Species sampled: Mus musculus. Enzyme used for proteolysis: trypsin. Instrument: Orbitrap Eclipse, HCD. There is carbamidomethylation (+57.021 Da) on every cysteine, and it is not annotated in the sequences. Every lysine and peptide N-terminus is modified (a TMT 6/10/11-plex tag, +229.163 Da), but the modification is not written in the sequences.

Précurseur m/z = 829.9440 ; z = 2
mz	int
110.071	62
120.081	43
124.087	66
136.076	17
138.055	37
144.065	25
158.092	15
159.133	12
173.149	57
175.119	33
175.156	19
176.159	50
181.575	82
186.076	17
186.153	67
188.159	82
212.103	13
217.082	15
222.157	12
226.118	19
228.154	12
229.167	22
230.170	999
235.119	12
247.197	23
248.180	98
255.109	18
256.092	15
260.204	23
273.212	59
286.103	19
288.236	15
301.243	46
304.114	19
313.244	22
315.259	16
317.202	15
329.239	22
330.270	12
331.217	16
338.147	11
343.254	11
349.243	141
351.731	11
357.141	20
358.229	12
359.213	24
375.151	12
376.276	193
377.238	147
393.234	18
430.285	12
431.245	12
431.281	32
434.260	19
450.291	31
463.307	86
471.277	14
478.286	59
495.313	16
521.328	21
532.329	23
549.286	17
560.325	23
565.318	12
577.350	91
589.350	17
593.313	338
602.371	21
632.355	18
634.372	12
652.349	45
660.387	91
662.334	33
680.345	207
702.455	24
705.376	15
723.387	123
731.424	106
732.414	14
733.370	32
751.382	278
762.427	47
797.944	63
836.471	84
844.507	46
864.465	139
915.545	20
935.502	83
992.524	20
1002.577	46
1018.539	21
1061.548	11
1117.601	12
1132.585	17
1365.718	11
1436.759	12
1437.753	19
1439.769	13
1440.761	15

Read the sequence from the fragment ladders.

Precursor m/z 829.9440 at 2+ works out to 1657.873 Da neutral mass.

y series, C-terminal residue first, counted from water plus a proton (19.018):
y1 376.276: +357.258 = K(+229.16)
y2 463.307: +87.031 = S
y3 577.350: +114.043 = N
Between the last y ion and the whole peptide (MH+): 1081.53 = a gap, not read here

b fragments, read from the N-terminus, starting with one proton (1.007):
b1 377.238: +376.231 = F with the terminal +229.16
b2 478.286: +101.048 = T
b3 593.313: +115.027 = D
b4 680.345: +87.032 = S
b5 751.382: +71.037 = A
b6 864.465: +113.083 = L/I
b7 935.502: +71.037 = A

The complement of y 577.350 lies 147.04 from b 935.502: M(+15.99)

Assigned peptide FTDSAIAM(ox)NSK, theoretical mass 1657.875 Da. The masses do not tell L from I, so that choice is not read from the ladders.

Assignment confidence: almost certain, 99%
Fragment annotation: [(120.08, "F immonium"), (230.17, "intact tag"), (286.10, "int(TDS-H2O)"), (304.11, "int(TDS)"), (349.24, "a1"), (375.15, "int(TDSA)"), (376.28, "y1"), (377.24, "b1"), (450.29, "a2"), (463.31, "y2"), (478.29, "b2"), (560.33, "y3-NH3"), (565.32, "a3"), (577.35, "y3"), (593.31, "b3"), (652.35, "a4"), (660.39, "y4-CH4SO"), (662.33, "b4-H2O"), (680.35, "b4"), (723.39, "a5"), (731.42, "y5-CH4SO"), (733.37, "b5-H2O"), (751.38, "b5"), (797.94, "p-CH4SO^2"), (836.47, "a6"), (844.51, "y6-CH4SO"), (864.47, "b6"), (915.55, "y7-CH4SO"), (935.50, "b7"), (1002.58, "y8-CH4SO"), (1018.54, "b8-CH4SO"), (1117.60, "y9-CH4SO"), (1132.59, "b9-CH4SO")]